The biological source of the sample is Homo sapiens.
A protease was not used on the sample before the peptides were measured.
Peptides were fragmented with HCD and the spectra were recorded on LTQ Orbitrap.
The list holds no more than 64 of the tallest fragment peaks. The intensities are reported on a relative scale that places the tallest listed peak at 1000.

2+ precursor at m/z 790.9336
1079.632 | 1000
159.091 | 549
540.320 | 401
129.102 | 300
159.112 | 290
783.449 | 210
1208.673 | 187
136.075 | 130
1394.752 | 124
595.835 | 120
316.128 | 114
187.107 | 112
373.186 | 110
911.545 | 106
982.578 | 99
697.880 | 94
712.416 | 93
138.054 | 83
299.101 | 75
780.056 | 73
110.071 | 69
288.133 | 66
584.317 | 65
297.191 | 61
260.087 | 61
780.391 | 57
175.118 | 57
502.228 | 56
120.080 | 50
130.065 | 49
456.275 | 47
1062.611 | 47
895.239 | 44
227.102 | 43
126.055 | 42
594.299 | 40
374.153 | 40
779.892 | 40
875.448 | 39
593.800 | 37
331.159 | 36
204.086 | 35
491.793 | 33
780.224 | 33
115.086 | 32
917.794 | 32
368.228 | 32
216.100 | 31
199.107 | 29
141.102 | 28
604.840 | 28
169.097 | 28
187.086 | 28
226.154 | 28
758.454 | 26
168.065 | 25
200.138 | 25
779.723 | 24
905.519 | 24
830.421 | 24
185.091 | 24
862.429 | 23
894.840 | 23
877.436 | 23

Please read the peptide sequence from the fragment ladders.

The 2+ precursor ion, m/z 790.9336, has neutral mass 1579.853 Da.

y ladder as read from the C-terminus, with water plus a proton (19.018) as the base:
y1 175.118: +156.100 = R
y 584.317: +409.199 = residues not identified by this step
y 712.416: +128.099 = K
y 783.449: +71.033 = A
y 911.545: +128.096 = K
y 982.578: +71.033 = A
y 1079.632: +97.054 = P
y 1208.673: +129.041 = E
y 1394.752: +186.079 = W
Intact peptide (MH+) less the final y ion: 186.11 = a gap that may be S + V (this step gives no order)

In the b series, reading runs from the N-terminus and begins at a proton (1.007):
b2 187.107: +186.100 = a gap that may be S + V (this step gives no order)
b3 373.186: +186.079 = W
b4 502.228: +129.042 = E

Combined: [gap 186.100]WEPAKAK[gap 409.199]R. These steps give only the mass of each gap.

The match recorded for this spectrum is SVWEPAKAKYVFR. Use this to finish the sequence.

186.100: SV, 186.100 by calculation
409.199: YVF, 409.200 by calculation
Whole peptide: calculated 1579.851 Da, measured 1579.853.

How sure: 0.99
Peak annotations: y1 +R 175.12, y4 +YVF 584.32, y5 +K 712.42, y6 +A 783.45, y7 +K 911.55, y7^2 456.28, y8 +A 982.58, y8^2 491.79, y9 +P 1079.63, y9^2 540.32, y10 +E 1208.67, y10^2 604.84, y11 +W 1394.75, y11^2 697.88, b2 +SV 187.11, b3 +W 373.19, b4 +E 502.23, y9-17 1062.61, y10-18^2 595.84, b2-18 169.10, a2 159.11, internal-EP-28 199.11, internal-AK 200.14, internal-EP 227.10, internal-WE-28 288.13, internal-PAK 297.19, internal-WE 316.13, internal-PAKA 368.23, imm. F 120.08, imm. Y 136.08, imm. W 159.09